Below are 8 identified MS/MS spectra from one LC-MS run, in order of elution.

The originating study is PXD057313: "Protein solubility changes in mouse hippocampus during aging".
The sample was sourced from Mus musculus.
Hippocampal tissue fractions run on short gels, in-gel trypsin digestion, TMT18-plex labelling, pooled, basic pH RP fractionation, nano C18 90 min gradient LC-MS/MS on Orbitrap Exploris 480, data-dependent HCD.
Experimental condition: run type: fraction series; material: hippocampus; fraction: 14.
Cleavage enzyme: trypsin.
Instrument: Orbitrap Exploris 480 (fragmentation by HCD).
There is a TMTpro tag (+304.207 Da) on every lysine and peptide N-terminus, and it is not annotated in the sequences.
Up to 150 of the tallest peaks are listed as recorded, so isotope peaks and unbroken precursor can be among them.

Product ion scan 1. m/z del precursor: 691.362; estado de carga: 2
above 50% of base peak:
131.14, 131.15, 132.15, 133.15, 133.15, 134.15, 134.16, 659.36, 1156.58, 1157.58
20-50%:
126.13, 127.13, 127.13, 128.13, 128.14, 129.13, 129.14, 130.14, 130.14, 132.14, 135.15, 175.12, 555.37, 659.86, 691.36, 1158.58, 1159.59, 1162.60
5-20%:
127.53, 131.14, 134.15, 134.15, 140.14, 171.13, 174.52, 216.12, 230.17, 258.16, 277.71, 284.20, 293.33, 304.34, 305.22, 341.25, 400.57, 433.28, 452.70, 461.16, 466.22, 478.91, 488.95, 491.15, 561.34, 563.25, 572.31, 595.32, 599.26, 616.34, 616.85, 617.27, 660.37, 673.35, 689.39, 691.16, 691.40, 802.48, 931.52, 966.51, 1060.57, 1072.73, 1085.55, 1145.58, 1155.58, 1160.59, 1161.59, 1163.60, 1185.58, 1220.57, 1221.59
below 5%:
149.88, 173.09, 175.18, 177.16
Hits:
  QQQLEEM(ox)R (prob. 90%)
Peak labels: p-CH4SO²⁺ at 659.36 | reporter ion at 131.14 | reporter ion at 132.15 | reporter ion at 133.15 | reporter ion at 133.15 | reporter ion at 131.15 | reporter ion at 134.16 | reporter ion at 134.15 | p-CH4SO²⁺ isotope at 659.86 | reporter ion at 132.14 | reporter ion at 135.15 | p²⁺ at 691.36 | reporter ion at 128.13 | reporter ion at 130.14 | reporter ion at 127.13 | reporter ion at 130.14 | reporter ion at 129.14 | reporter ion at 127.13 | reporter ion at 126.13 | reporter ion at 128.14 | reporter ion at 129.13 | y1 at 175.12 | intact tag at 305.22 | b1 at 433.28 | b3 at 689.39 | b4 at 802.48 | y2-CH4SO at 258.16 | b5 at 931.52 | reporter ion at 131.14 | p-CH4SO²⁺ 2nd isotope at 660.37 | b6 at 1060.57 | reporter ion at 134.15 | b2 at 561.34 | reporter ion at 134.15 | y7-H2O²⁺ at 466.22

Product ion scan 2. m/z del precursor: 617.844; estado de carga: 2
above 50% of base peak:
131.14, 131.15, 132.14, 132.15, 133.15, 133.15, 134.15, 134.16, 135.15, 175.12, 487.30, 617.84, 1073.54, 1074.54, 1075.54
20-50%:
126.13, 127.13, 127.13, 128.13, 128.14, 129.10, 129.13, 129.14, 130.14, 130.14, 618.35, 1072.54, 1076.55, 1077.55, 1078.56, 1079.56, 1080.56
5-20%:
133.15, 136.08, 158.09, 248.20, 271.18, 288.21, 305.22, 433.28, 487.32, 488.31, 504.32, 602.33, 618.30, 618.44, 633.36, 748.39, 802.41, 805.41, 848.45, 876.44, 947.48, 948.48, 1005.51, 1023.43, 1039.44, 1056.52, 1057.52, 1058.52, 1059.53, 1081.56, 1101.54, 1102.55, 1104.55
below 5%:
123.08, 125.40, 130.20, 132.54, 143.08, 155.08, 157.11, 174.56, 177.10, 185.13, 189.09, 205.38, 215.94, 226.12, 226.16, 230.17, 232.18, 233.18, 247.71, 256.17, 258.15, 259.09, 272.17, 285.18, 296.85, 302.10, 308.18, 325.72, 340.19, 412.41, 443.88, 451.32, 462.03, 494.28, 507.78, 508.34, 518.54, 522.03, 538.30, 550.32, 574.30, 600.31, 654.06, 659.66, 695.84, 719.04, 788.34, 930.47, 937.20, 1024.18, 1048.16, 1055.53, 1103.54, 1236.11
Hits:
  QAEDGAALR (prob. 99%)
Peak labels: y5 at 487.30 | reporter ion at 131.14 | p²⁺ at 617.84 | reporter ion at 132.15 | reporter ion at 131.15 | reporter ion at 133.15 | reporter ion at 132.14 | reporter ion at 135.15 | reporter ion at 134.15 | reporter ion at 134.16 | reporter ion at 133.15 | y1 at 175.12 | p²⁺ isotope at 618.35 | reporter ion at 130.14 | reporter ion at 126.13 | reporter ion at 127.13 | reporter ion at 128.14 | reporter ion at 129.13 | reporter ion at 127.13 | reporter ion at 128.13 | reporter ion at 130.14 | reporter ion at 129.14 | y5 isotope at 488.31 | b6 at 876.44 | b4 at 748.39 | y6 at 602.33 | y1-NH3 at 158.09 | b1 at 433.28 | y8 at 802.41 | b7 at 947.48 | y2-NH3 at 271.18 | b5 at 805.41 | b3 at 633.36 | y2 at 288.21 | b2 at 504.32 | intact tag at 305.22 | reporter ion at 133.15 | a6 at 848.45 | b7 isotope at 948.48 | y1-H2O at 157.11 | internal-EDG at 302.10 | internal-AAL at 256.17

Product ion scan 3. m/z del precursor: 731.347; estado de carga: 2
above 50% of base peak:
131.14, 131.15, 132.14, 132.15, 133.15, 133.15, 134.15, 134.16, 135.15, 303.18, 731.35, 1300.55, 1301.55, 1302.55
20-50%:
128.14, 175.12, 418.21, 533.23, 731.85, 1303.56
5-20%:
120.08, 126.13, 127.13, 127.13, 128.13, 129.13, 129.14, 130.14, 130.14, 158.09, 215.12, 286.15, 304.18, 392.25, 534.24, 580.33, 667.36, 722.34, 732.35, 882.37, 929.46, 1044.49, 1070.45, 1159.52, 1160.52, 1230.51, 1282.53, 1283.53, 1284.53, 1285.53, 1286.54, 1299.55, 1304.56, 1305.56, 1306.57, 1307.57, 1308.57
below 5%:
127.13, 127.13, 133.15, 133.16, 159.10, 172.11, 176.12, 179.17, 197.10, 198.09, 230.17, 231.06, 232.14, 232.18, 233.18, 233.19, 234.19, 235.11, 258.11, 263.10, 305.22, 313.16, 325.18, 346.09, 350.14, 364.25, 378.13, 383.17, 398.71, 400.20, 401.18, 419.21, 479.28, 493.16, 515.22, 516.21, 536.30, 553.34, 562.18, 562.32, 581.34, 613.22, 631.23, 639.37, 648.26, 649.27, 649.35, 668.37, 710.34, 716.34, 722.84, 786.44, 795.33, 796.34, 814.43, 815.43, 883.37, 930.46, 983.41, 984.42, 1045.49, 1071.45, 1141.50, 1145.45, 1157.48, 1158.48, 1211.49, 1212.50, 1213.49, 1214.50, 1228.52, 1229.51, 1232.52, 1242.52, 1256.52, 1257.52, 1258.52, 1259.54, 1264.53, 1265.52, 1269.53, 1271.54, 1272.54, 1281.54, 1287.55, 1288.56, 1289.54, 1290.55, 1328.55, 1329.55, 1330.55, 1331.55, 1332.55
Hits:
  SSTSFDDDAGR (prob. 99%)
Peak labels: y3 at 303.18 | reporter ion at 132.15 | p²⁺ at 731.35 | reporter ion at 132.14 | reporter ion at 131.15 | reporter ion at 133.15 | reporter ion at 133.15 | reporter ion at 131.14 | reporter ion at 134.16 | reporter ion at 135.15 | reporter ion at 134.15 | y4 at 418.21 | y5 at 533.23 | p²⁺ isotope at 731.85 | y1 at 175.12 | reporter ion at 128.14 | reporter ion at 129.14 | reporter ion at 130.14 | reporter ion at 128.13 | reporter ion at 127.13 | reporter ion at 130.14 | b8 at 1159.52 | reporter ion at 127.13 | b4 at 667.36 | y1-NH3 at 158.09 | reporter ion at 126.13 | b6 at 929.46 | reporter ion at 129.13 | y5 isotope at 534.24 | y3 isotope at 304.18 | F immonium at 120.08 | b1 at 392.25 | y2-NH3 at 215.12 | y10 at 1070.45 | b3 at 580.33 | b8 isotope at 1160.52 | y8 at 882.37 | y3-NH3 at 286.15 | b7 at 1044.49 | p-H2O²⁺ at 722.34 | p²⁺ 2nd isotope at 732.35 | b4-H2O at 649.35 | y4 isotope at 419.21 | y2 at 232.14 | y9 at 983.41 | b2 at 479.28 | y10 isotope at 1071.45 | a5 at 786.44 | b7 isotope at 1045.49 | internal-DDD at 346.09 | y6 at 648.26 | b5 at 814.43 | b4 isotope at 668.37 | y4-NH3 at 401.18 | internal-DD at 231.06 | intact tag at 305.22 | p-H2O²⁺ isotope at 722.84 | b6 isotope at 930.46 | y7 at 795.33 | internal-FD at 263.10 | y5-NH3 at 516.21 | reporter ion at 133.16 | b3-H2O at 562.32 | internal-FDDD at 493.16 | y6-NH3 at 631.23 | y9 isotope at 984.42 | internal-SFD at 350.14 | b8-H2O at 1141.50 | internal-FDD at 378.13 | y8 isotope at 883.37 | y6 isotope at 649.27 | y7 isotope at 796.34 | b5 isotope at 815.43 | reporter ion at 133.15 | b3 isotope at 581.34 | reporter ion at 127.13 | a1 at 364.25 | reporter ion at 127.13 | a4 at 639.37 | y1 isotope at 176.12 | internal-SF at 235.11 | y4-H2O at 400.20 | y5-H2O at 515.22 | y1-NH3 isotope at 159.10

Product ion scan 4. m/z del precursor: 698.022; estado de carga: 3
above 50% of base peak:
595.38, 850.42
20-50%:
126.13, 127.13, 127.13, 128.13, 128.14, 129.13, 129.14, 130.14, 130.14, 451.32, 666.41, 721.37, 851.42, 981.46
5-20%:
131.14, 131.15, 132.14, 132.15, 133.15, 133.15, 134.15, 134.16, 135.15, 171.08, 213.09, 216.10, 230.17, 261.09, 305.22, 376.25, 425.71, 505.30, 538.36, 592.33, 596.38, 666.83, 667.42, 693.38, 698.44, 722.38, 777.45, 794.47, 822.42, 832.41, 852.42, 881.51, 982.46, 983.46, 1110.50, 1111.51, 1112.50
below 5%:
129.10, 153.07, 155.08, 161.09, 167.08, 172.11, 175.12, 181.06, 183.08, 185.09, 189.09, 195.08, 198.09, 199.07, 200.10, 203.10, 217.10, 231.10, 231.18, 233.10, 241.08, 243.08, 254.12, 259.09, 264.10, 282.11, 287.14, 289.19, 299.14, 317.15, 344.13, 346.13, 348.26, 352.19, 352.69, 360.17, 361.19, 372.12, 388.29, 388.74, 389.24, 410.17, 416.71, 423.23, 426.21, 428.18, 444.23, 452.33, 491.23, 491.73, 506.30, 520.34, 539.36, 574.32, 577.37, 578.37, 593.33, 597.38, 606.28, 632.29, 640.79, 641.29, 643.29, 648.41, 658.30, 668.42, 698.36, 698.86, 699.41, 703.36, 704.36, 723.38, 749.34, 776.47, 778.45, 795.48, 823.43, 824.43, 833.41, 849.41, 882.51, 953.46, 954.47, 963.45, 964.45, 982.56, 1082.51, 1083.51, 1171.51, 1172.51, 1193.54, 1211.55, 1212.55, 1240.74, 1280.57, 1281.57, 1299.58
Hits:
  AESEEMETSQAGSK (prob. 99%)
Peak labels: b5 at 850.42 | y3 at 595.38 | b5 isotope at 851.42 | y4 at 666.41 | b4 at 721.37 | reporter ion at 130.14 | reporter ion at 127.13 | reporter ion at 128.14 | reporter ion at 126.13 | reporter ion at 129.14 | reporter ion at 128.13 | y1 at 451.32 | b6 at 981.46 | reporter ion at 127.13 | reporter ion at 129.13 | reporter ion at 130.14 | y2 at 538.36 | reporter ion at 131.15 | y3 isotope at 596.38 | b6 isotope at 982.46 | b2 at 505.30 | reporter ion at 132.14 | y4 isotope at 667.42 | b7 at 1110.50 | b7 isotope at 1111.51 | b4 isotope at 722.38 | b3 at 592.33 | reporter ion at 133.15 | reporter ion at 132.15 | reporter ion at 131.14 | internal-EM at 261.09 | reporter ion at 134.16 | reporter ion at 133.15 | internal-SQ at 216.10 | b5 2nd isotope at 852.42 | reporter ion at 135.15 | a5 at 822.42 | b1 at 376.25 | reporter ion at 134.15 | internal-TS-H2O at 171.08 | intact tag at 305.22 | internal-ET-H2O at 213.09 | y5-NH3 at 777.45 | a4 at 693.38 | y6 at 881.51 | y5 at 794.47 | b5-H2O at 832.41 | b6 2nd isotope at 983.46 | b7 2nd isotope at 1112.50 | y3-H2O at 577.37 | internal-TS at 189.09 | y1 isotope at 452.33 | internal-EM-CO at 233.10 | internal-TSQ-H2O at 299.14 | y2 isotope at 539.36 | y5-NH3 isotope at 778.45 | a5 isotope at 823.43 | y4-H2O at 648.41 | b4-H2O at 703.36 | b3-H2O at 574.32 | a6 at 953.46 | a7 at 1082.51 | y5-H2O²⁺ at 388.74 | internal-ET at 231.10 | b3 isotope at 593.33 | internal-TS-CO at 161.09 | b9-H2O isotope at 1281.57 | y2-H2O at 520.34 | y3-H2O²⁺ at 289.19 | y5 isotope at 795.48 | y3 2nd isotope at 597.38 | b2 isotope at 506.30 | b8 at 1211.55 | internal-QA at 200.10 | a7 isotope at 1083.51 | b8-H2O at 1193.54 | internal-SQA at 287.14 | b5-H2O isotope at 833.41 | internal-EM-H2O at 243.08 | y5-H2O²⁺ isotope at 389.24 | internal-EE-H2O at 241.08 | internal-QA-CO at 172.11 | internal-EE at 259.09 | y4 2nd isotope at 668.42 | internal-TSQ at 317.15 | y5-H2O at 776.47 | b8 isotope at 1212.55 | y3-H2O isotope at 578.37 | b9-H2O at 1280.57 | internal-SQ-H2O at 198.09 | a1 at 348.26 | b4 2nd isotope at 723.38 | y6 isotope at 882.51 | a6 isotope at 954.47 | a5 2nd isotope at 824.43 | internal-SQ isotope at 217.10 | y7 at 982.56 | internal-ESE at 346.13 | internal-ET-CO at 203.10 | b6-H2O at 963.45 | b4-H2O isotope at 704.36

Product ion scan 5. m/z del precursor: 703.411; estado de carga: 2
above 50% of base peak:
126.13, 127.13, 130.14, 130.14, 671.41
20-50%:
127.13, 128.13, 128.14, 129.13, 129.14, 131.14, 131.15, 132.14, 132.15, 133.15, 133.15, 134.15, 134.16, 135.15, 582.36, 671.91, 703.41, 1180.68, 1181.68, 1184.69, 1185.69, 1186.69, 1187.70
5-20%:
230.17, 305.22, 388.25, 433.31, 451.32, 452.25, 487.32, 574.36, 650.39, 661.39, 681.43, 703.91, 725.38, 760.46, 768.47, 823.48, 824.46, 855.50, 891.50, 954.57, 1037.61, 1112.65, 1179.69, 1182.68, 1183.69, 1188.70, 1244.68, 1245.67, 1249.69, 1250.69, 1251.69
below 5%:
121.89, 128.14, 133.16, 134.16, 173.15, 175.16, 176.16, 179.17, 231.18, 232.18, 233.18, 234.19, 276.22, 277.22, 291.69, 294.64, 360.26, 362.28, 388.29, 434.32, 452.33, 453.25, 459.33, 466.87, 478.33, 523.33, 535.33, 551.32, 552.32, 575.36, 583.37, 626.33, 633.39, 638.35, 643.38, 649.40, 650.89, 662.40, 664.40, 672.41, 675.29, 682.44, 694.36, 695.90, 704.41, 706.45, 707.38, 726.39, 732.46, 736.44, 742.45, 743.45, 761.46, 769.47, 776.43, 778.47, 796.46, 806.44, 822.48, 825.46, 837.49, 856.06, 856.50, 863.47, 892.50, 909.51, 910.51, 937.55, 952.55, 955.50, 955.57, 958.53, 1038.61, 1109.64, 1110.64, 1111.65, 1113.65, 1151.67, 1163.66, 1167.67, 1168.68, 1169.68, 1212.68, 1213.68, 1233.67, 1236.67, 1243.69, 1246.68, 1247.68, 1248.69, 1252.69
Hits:
  M(ox)VSSVMK (prob. 99%)
Peak labels: p-CH4SO²⁺ at 671.41 | reporter ion at 130.14 | reporter ion at 126.13 | reporter ion at 127.13 | reporter ion at 130.14 | reporter ion at 129.13 | reporter ion at 128.14 | reporter ion at 135.15 | reporter ion at 131.14 | reporter ion at 129.14 | reporter ion at 132.14 | p-CH4SO²⁺ isotope at 671.91 | reporter ion at 128.13 | reporter ion at 131.15 | reporter ion at 133.15 | reporter ion at 134.15 | reporter ion at 127.13 | reporter ion at 134.16 | reporter ion at 133.15 | reporter ion at 132.15 | p²⁺ at 703.41 | y2 at 582.36 | y1 at 451.32 | y1-H2O at 433.31 | b5-CH4SO at 760.46 | y5 at 855.50 | b6-CH4SO at 891.50 | p²⁺ isotope at 703.91 | y4 at 768.47 | b1 at 452.25 | y6 at 954.57 | b4-CH4SO at 661.39 | intact tag at 305.22 | b2-CH4SO at 487.32 | y3 at 681.43 | b3-CH4SO at 574.36 | b5 at 824.46 | b4 at 725.38 | b5-CH4SO isotope at 761.46 | b3 at 638.35 | y5 isotope at 856.50 | b6-CH4SO isotope at 892.50 | b6 at 955.50 | y6 isotope at 955.57 | a5 at 796.46 | y2 isotope at 583.37 | b2 at 551.32 | p-CH4SO²⁺ 2nd isotope at 672.41 | b3-CH4SO isotope at 575.36 | y4 isotope at 769.47 | y1-H2O isotope at 434.32 | y3 isotope at 682.44 | y6-NH3 at 937.55 | reporter ion at 134.16 | b5-H2O at 806.44 | y1 isotope at 452.33 | a2 at 523.33 | reporter ion at 128.14 | b4-H2O at 707.38 | reporter ion at 133.16 | y3-NH3 at 664.40 | b4 isotope at 726.39 | y5-H2O at 837.49 | b1 isotope at 453.25 | b2 isotope at 552.32 | b5 isotope at 825.46 | p²⁺ 2nd isotope at 704.41

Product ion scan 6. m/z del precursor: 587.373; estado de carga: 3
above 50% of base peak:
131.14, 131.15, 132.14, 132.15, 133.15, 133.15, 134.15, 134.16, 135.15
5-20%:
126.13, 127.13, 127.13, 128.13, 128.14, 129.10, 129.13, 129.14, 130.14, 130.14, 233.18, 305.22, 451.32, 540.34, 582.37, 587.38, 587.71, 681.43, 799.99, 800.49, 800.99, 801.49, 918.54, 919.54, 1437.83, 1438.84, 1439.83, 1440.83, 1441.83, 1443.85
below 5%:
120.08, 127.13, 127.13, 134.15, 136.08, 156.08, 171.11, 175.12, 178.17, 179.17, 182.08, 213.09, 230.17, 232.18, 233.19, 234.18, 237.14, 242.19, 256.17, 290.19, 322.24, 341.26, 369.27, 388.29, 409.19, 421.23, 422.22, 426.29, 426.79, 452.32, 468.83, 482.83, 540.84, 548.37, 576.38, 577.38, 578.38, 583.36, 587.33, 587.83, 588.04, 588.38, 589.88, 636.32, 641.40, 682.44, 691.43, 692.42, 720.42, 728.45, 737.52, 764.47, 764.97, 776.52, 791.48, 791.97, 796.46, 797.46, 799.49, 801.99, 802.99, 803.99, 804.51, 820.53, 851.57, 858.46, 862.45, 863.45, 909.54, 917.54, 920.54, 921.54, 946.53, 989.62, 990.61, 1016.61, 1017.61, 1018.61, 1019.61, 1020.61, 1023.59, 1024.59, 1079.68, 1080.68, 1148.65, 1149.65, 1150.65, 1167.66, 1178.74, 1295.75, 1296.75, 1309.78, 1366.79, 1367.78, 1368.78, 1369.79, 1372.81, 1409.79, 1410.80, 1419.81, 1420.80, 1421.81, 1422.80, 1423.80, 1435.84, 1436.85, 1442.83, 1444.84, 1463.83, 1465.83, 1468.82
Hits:
  KNLDVMK (prob. 99%)
Peak labels: reporter ion at 132.15 | reporter ion at 132.14 | reporter ion at 133.15 | reporter ion at 131.14 | reporter ion at 131.15 | reporter ion at 135.15 | reporter ion at 134.16 | reporter ion at 133.15 | reporter ion at 134.15 | reporter ion at 128.13 | reporter ion at 130.14 | reporter ion at 129.14 | reporter ion at 130.14 | b4²⁺ at 540.34 | p³⁺ at 587.38 | reporter ion at 128.14 | reporter ion at 126.13 | reporter ion at 127.13 | y1 at 451.32 | reporter ion at 129.13 | y3 at 681.43 | reporter ion at 127.13 | y2 at 582.37 | p³⁺ isotope at 587.71 | intact tag at 305.22 | b5²⁺ at 589.88 | b4 at 1079.68 | y6 at 1023.59 | y4 at 796.46 | b4²⁺ isotope at 540.84 | y5 at 909.54 | b2²⁺ at 426.29 | p³⁺ 3rd isotope at 588.38 | reporter ion at 134.15 | b3²⁺ at 482.83 | y3 isotope at 682.44 | y6 isotope at 1024.59 | p³⁺ 2nd isotope at 588.04 | y1 isotope at 452.32 | b2 at 851.57 | b1 at 737.52 | y4 isotope at 797.46 | b1²⁺ at 369.27 | b2²⁺ isotope at 426.79 | reporter ion at 127.13 | b4 isotope at 1080.68 | y2 isotope at 583.36 | b5 at 1178.74 | b6 at 1309.78 | reporter ion at 127.13

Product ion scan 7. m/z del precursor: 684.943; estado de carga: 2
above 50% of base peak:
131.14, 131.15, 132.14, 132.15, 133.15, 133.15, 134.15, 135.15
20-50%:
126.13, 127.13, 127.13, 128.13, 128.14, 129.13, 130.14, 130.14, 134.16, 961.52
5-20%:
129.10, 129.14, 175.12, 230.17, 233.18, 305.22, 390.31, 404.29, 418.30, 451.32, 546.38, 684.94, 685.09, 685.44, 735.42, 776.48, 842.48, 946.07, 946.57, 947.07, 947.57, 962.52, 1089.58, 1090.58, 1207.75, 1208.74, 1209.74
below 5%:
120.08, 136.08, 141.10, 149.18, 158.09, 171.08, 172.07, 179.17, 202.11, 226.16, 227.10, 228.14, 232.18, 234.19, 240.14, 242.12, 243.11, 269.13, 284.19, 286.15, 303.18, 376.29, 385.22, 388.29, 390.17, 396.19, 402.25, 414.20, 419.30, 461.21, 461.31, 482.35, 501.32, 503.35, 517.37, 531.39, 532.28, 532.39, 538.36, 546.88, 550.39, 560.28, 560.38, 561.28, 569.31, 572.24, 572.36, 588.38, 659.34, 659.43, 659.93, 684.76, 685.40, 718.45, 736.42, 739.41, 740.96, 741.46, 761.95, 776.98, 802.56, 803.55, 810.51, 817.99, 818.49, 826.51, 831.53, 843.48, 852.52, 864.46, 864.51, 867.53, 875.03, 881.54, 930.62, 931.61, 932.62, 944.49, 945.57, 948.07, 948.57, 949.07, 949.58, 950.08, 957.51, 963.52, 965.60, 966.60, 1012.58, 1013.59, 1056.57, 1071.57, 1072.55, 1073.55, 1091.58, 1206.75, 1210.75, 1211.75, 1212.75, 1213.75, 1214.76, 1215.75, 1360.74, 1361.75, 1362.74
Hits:
  VISNLSK (prob. 90%)
Peak labels: reporter ion at 134.15 | reporter ion at 132.14 | reporter ion at 135.15 | reporter ion at 132.15 | reporter ion at 131.14 | reporter ion at 133.15 | reporter ion at 133.15 | reporter ion at 131.15 | reporter ion at 126.13 | reporter ion at 128.13 | reporter ion at 134.16 | reporter ion at 127.13 | reporter ion at 129.13 | reporter ion at 130.14 | reporter ion at 127.13 | reporter ion at 130.14 | reporter ion at 128.14 | reporter ion at 129.14 | intact tag at 305.22 | p²⁺ isotope at 685.44 | b1 at 404.29 | y1 at 451.32 | p²⁺ at 684.94 | a1 at 376.29 | y6 isotope at 966.60 | y2 at 538.36 | y6 at 965.60 | b2 at 517.37 | b4 at 718.45 | y5 at 852.52 | b5 at 831.53

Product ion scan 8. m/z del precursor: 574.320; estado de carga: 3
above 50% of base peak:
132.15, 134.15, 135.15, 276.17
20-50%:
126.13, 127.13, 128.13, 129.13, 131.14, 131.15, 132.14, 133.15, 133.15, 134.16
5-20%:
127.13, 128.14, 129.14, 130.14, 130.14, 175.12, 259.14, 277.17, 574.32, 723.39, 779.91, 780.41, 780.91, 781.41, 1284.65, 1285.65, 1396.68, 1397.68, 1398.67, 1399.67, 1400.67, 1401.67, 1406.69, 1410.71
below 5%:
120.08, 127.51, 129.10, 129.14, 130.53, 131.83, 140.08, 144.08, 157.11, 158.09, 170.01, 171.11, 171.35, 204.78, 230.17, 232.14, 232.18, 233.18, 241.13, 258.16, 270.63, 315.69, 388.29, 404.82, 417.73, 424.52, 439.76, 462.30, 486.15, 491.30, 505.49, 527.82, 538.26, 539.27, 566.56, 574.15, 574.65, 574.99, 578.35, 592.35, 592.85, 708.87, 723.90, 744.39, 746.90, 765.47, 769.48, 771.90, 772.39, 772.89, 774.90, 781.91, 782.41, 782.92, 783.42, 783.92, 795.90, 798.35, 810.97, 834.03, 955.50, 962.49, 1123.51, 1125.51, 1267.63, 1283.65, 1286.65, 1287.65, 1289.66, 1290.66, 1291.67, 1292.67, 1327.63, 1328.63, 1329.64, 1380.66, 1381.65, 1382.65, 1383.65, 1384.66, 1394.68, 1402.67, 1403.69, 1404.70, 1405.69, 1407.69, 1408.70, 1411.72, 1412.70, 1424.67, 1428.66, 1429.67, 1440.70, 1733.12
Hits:
  WKMEFDTR (prob. 98%)
Peak labels: y2 at 276.17 | reporter ion at 135.15 | reporter ion at 134.15 | reporter ion at 132.15 | reporter ion at 132.14 | reporter ion at 133.15 | reporter ion at 131.14 | reporter ion at 134.16 | reporter ion at 128.13 | reporter ion at 131.15 | reporter ion at 133.15 | reporter ion at 126.13 | reporter ion at 129.13 | reporter ion at 127.13 | reporter ion at 127.13 | reporter ion at 130.14 | reporter ion at 130.14 | y1 at 175.12 | reporter ion at 128.14 | reporter ion at 129.14 | b6²⁺ at 723.39 | p³⁺ at 574.32 | y2 isotope at 277.17 | y2-NH3 at 259.14 | b2²⁺ at 462.30 | b6²⁺ isotope at 723.90 | p³⁺ isotope at 574.65 | y1-NH3 at 158.09 | b4²⁺ at 592.35 | F immonium at 120.08 | b3²⁺ at 527.82 | y4 at 538.26 | b1 at 491.30 | y6 at 798.35 | reporter ion at 129.14 | p³⁺ 2nd isotope at 574.99 | y2-H2O at 258.16 | b4²⁺ isotope at 592.85 | y4 isotope at 539.27 | y1-H2O at 157.11